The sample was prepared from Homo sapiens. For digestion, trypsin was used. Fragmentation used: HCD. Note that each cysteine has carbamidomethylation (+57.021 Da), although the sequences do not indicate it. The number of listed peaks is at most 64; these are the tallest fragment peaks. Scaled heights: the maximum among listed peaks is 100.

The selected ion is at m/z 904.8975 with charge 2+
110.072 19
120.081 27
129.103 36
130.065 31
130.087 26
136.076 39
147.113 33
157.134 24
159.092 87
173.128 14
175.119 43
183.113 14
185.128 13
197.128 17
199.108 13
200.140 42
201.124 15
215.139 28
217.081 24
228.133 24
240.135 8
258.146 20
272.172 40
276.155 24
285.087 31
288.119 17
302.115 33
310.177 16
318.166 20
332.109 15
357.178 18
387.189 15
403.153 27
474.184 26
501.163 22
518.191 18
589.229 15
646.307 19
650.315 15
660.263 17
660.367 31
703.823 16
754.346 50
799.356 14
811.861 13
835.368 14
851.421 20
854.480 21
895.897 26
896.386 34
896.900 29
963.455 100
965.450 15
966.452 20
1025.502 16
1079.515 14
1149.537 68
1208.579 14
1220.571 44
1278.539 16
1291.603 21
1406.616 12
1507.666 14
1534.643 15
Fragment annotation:
147.113  y1 +K
276.155  y2 +E
660.367  y5 +RVE
963.455  y8 +GMD
1149.537  y9 +W
1220.571  y10 +A
1291.603  y11 +A
646.307  y11²⁺
703.823  y12²⁺ +D
1507.666  y13 +T
754.346  y13²⁺
811.861  y14²⁺ +D
302.115  b2 +WD
518.191  b4 +TD
589.229  b5 +A
660.263  b6 +A
129.103  y1-H2O
130.087  y1-NH3
258.146  y2-H2O
387.189  y3-H2O
895.897  precursor-H2O²⁺
896.386  precursor-NH3²⁺
217.081  internal DT
288.119  internal TDA
332.109  internal DTD
159.092  Imm-W
Putative peptide: WDTDAAWGMDRVEEK
Est. probability: 99%
Alternative assignments: none found
Chemical formula: C78H113N21O27S
Monoisotopic mass: 1807.7835 Da
Precursor mass error: -1.7 ppm
Organism: Homo sapiens
Stretches of unproven order: G8-D10, R11-E13